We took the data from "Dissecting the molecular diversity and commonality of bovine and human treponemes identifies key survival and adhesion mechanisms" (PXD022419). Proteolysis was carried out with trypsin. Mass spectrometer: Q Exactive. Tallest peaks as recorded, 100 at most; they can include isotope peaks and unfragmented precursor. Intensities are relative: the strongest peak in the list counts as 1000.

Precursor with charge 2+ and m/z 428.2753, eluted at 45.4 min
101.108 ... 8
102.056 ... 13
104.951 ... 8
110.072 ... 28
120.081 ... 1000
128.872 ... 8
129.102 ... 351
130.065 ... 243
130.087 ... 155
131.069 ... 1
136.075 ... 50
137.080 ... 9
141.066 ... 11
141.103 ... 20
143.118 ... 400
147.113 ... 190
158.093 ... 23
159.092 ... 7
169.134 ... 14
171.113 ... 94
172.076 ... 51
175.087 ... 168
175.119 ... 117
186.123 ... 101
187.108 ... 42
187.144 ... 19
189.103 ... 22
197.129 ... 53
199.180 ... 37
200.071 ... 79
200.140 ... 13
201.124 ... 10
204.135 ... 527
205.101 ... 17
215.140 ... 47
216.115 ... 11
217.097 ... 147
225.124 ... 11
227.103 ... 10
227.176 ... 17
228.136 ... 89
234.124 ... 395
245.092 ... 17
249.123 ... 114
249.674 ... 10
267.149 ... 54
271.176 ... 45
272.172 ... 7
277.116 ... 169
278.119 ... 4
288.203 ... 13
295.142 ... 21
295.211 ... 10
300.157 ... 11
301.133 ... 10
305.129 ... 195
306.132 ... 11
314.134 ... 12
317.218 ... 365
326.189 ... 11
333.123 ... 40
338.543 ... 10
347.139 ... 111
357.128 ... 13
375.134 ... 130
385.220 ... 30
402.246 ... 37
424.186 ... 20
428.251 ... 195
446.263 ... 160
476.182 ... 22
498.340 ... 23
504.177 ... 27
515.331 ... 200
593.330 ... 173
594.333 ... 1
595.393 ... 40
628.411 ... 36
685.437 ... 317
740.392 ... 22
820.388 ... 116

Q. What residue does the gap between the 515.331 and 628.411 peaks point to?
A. The spacing of 113.080 matches leucine or isoleucine (L/I), whose residue mass is 113.084.

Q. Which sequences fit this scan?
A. GLGIINIR (prob. 99%)

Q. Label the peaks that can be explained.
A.
175.119,y1
288.203,y2
402.246,y3
515.331,y4
628.411,y5
685.437,y6
171.113,b2
228.136,b3
158.093,y1-NH3
271.176,y2-NH3
385.220,y3-NH3
143.118,a2
200.140,a3

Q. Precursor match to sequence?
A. The theoretical m/z is 428.2742, which gives an error of +2.6 ppm.

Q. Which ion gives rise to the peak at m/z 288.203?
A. The ion at m/z 288.203 is y2, corresponding to the last 2 residues (IR), charge 1+.